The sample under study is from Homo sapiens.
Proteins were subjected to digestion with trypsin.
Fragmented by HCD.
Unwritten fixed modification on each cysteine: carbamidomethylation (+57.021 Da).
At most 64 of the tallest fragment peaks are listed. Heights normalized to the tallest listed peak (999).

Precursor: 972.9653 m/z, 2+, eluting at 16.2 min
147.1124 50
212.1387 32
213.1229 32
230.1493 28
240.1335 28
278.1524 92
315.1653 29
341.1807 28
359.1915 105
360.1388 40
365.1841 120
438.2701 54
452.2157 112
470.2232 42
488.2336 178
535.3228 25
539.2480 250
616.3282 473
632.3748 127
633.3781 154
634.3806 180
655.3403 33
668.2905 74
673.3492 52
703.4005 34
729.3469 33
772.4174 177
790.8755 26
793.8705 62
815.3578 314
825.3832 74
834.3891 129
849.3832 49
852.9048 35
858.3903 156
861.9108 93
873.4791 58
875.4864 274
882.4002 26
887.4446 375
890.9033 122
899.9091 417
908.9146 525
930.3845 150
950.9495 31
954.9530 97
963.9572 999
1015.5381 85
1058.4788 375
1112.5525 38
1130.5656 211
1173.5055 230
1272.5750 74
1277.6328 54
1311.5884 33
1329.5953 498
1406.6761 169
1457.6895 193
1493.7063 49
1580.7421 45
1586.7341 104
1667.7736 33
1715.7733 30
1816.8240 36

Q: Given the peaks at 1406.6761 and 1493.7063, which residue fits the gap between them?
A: Gap 87.0302: serine (S), residue mass 87.0320.

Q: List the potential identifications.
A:
#1 KTEEKGVDKDFESSSMK (confidence 99%)

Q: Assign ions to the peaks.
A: y1 at 147.1124 | b2-18 at 212.1387 | b2-17 at 213.1229 | b2 at 230.1493 | y2 at 278.1524 | int(EKG) at 315.1653 | b3-18 at 341.1807 | b3 at 359.1915 | int(TEE) at 360.1388 | y3 at 365.1841 | y4 at 452.2157 | b4-18 at 470.2232 | b4 at 488.2336 | y5 at 539.2480 | b5 at 616.3282 | b6-18 at 655.3403 | y6 at 668.2905 | b6 at 673.3492 | y13(2+) at 729.3469 | b7 at 772.4174 | b14(2+) at 790.8755 | y14(2+) at 793.8705 | y7 at 815.3578 | b15-18(2+) at 825.3832 | b15(2+) at 834.3891 | y15-18(2+) at 849.3832 | y15(2+) at 858.3903 | b8 at 887.4446 | b16-18(2+) at 890.9033 | b16(2+) at 899.9091 | y16(2+) at 908.9146 | y8 at 930.3845 | precursor-18(2+) at 963.9572 | b9 at 1015.5381 | y9 at 1058.4788 | b10-18 at 1112.5525 | b10 at 1130.5656 | y10 at 1173.5055 | y11 at 1272.5750 | b11 at 1277.6328 | y12-18 at 1311.5884 | y12 at 1329.5953 | b12 at 1406.6761 | y13 at 1457.6895 | b13 at 1493.7063 | b14 at 1580.7421 | y14 at 1586.7341 | b15 at 1667.7736 | y15 at 1715.7733 | y16 at 1816.8240

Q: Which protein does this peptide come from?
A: E3 ubiquitin-protein ligase RBBP6 (RBBP6, Q7Z6E9), residues 1150 to 1166.

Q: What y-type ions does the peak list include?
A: y1, y2, y3, y4, y5, y6, y7, y8, y9, y10, y11, y12, y13, y14, y15 and y16.

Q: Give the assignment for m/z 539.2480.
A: Ion: y5. m/z: 539.2480. Corresponds to the last 5 residues (SSSMK), charge 1+.

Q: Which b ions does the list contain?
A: b2, b3, b4, b5, b6, b7, b8, b9, b10, b11, b12, b13, b14, b15 and b16.